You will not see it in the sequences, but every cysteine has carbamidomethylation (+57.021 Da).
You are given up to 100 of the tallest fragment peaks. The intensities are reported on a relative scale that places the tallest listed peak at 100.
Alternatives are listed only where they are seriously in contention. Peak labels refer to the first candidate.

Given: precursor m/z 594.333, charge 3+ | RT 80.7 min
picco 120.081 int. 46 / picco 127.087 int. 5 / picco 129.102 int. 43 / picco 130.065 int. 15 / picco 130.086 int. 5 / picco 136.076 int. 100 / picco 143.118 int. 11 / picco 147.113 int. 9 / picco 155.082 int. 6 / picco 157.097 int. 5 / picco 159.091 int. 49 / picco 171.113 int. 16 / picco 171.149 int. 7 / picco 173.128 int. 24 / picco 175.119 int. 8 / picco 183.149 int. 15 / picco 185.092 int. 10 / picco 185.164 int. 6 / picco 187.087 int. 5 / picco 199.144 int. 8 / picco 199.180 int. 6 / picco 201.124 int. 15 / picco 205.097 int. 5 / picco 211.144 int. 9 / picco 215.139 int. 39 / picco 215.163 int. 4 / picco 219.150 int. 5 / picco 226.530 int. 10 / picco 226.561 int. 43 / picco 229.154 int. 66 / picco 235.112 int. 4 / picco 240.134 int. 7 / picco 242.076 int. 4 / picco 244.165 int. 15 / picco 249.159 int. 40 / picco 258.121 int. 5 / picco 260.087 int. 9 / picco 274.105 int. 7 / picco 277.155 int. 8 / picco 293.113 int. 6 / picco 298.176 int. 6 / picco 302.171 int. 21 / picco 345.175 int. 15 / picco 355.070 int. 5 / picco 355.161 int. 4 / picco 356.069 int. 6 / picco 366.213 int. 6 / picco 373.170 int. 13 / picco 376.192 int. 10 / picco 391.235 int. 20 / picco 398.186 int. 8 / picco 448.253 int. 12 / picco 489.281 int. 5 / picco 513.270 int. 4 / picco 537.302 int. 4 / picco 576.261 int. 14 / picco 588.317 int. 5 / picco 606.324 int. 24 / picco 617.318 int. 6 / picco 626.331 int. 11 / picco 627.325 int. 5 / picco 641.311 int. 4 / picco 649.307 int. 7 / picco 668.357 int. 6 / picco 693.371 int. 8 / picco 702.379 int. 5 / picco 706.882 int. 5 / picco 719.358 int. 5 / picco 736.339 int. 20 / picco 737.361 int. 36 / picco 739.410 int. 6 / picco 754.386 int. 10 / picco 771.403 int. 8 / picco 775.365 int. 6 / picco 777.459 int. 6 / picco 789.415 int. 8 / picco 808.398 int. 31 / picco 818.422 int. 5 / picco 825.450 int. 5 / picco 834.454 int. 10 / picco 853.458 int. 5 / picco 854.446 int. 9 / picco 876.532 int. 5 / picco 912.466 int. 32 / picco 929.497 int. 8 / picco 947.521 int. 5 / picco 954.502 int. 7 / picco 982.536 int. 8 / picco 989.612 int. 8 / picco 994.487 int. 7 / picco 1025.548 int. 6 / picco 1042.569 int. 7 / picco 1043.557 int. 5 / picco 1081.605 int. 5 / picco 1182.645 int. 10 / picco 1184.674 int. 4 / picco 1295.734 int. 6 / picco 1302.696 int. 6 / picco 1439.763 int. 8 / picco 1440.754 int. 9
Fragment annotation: 229.154 (y2 +PL) | 366.213 (y3 +H) | 626.331 (y5 +PY) | 739.410 (y6 +L) | 854.446 (y7 +D) | 982.536 (y8 +K) | 1081.605 (y9 +V) | 1182.645 (y10 +T) | 1295.734 (y11 +L) | 834.454 (y15++) | 171.113 (b2 +IG) | 373.170 (b4 +SD) | 1042.569 (b10) | 825.450 (b15++) | 211.144 (y2-H2O) | 240.134 (b3-H2O) | 355.161 (b4-H2O) | 1025.548 (b10-NH3) | 143.118 (a2) | 345.175 (a4) | 242.076 (int GSD-H2O) | 260.087 (int GSD) | 136.076 (Imm-Y)
Assignment: IGSDILTVKDLPYHPL, probability 99%
Elemental formula: C83H133N19O24 | Explained intensity: 27% | Bond coverage: 13 of 15 | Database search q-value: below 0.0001 | Protein match: Zn-dependent protease-like protein (Ferpe_1908, H9UEL4) | Residues: 262-277 | Taxon: Fervidobacterium pennivorans | Observed mass: 1779.977 Da

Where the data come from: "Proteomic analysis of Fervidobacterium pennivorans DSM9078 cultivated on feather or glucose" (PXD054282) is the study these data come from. Sample: Fervidobacterium pennivorans DSM 9078. Conditions of this sample: strain: DSM 9078; genome: CP003260. Enzyme: trypsin. Analysis was carried out on Orbitrap Exploris 480.